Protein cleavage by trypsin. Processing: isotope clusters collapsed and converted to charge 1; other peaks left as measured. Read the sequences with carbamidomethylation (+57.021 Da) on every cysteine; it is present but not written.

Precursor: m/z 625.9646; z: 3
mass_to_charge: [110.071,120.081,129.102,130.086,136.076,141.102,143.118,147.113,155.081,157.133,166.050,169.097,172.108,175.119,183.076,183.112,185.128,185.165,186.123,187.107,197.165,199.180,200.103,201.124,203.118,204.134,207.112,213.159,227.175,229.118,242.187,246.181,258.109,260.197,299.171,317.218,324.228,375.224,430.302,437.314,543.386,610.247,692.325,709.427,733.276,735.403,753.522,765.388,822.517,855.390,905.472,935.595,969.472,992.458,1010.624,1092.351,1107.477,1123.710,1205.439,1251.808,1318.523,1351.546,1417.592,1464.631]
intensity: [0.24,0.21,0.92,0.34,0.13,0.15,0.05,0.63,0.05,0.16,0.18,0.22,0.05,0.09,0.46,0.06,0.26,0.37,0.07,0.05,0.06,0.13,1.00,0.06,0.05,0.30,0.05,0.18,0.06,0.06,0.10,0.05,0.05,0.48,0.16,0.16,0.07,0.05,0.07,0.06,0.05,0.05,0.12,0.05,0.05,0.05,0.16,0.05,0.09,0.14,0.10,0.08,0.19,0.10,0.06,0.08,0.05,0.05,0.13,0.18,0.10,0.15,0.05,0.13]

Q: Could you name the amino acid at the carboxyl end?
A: Lysine, written K.

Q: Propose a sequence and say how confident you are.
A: {"AQVILDEDHYGMEDIK": "firm, 99%"}

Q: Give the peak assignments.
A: 110.071 (immonium H), 129.102 (y1-H2O), 130.086 (y1-NH3), 136.076 (immonium Y), 147.113 (y1), 172.108 (a2), 183.076 (b2-NH3), 185.165 (int(VI-CO)), 199.180 (int(IL-CO)), 200.103 (b2), 201.124 (int(LD-CO)), 213.159 (int(VI)), 227.175 (int(IL)), 229.118 (int(LD)), 242.187 (y2-H2O), 260.197 (y2), 299.171 (b3), 375.224 (y3), 610.247 (y10-NH3++), 692.325 (y6), 855.390 (y7), 992.458 (y8), 1107.477 (y9), 1351.546 (y11), 1464.631 (y12)

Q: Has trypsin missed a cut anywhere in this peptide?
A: None.